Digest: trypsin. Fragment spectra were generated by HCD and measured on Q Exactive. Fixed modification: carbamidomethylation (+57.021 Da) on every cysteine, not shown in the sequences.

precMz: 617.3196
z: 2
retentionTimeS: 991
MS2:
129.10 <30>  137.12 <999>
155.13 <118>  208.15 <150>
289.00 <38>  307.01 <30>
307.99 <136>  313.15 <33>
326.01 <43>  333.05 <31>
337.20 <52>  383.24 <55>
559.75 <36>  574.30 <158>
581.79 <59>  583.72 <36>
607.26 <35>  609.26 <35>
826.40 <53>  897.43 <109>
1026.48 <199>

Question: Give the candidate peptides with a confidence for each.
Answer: AK(+8)EAAEQDVEK(+8) - 0.99

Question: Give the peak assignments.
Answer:
137.12: y1-H2O
155.13: y1
208.15: b2
337.20: b3
383.24: y3
581.79: y10²⁺
826.40: y7
897.43: y8
1026.48: y9

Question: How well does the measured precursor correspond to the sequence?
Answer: Theoretical m/z 617.3182; mass error +2.2 ppm.

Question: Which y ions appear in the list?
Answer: y1, y3, y7, y8, y9 and y10.